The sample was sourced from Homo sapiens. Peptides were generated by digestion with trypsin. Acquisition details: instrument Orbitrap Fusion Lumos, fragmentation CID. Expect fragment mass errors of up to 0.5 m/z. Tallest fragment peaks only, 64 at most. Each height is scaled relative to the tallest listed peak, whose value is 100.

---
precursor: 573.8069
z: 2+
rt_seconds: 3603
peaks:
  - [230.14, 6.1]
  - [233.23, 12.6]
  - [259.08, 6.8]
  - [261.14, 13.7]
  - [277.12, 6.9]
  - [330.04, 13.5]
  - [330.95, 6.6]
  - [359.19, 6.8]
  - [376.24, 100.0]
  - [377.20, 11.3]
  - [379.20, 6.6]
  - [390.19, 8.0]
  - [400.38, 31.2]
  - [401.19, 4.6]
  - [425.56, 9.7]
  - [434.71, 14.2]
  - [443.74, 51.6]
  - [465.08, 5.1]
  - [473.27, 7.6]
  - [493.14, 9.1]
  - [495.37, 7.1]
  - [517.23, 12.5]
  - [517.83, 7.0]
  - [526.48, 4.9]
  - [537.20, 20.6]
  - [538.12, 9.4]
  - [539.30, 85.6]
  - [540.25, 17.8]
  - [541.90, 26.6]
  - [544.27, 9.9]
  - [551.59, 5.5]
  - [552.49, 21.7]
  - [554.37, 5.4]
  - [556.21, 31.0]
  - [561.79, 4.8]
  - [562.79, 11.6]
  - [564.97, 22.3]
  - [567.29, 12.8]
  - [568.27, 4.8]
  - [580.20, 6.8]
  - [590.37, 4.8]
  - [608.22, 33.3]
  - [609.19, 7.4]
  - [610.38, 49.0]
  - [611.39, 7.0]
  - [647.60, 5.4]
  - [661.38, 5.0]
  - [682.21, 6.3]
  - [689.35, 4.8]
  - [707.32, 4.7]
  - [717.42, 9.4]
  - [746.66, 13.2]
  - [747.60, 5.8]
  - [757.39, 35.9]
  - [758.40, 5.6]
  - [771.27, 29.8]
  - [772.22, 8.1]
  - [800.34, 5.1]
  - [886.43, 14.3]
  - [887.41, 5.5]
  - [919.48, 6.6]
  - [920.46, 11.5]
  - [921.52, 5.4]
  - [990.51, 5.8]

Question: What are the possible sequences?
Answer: LFEM(+15.99)AYK(+229.16)
Match confidence: high

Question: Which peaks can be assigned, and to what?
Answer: 233.23 is a2; 261.14 is b2; 359.19 is y1-NH3; 376.24 is y1; 377.20 is y1 iso1; 379.20 is y4^2; 390.19 is b3; 434.71 is y5-H2O^2; 443.74 is y5^2; 517.23 is y6^2; 537.20 is b4; 538.12 is b4 iso1; 539.30 is y2; 540.25 is y2 iso1; 564.97 is parent-H2O^2; 590.37 is b5-H2O; 608.22 is b5; 609.19 is b5 iso1; 610.38 is y3; 611.39 is y3 iso1; 757.39 is y4; 758.40 is y4 iso1; 771.27 is b6; 772.22 is b6 iso1; 886.43 is y5; 887.41 is y5 iso1

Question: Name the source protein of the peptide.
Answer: Stress-70 protein, mitochondrial (HSPA9, P38646), residues 647 to 653.

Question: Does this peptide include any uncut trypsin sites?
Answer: Zero missed sites.

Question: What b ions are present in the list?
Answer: b2, b3, b4, b5 and b6.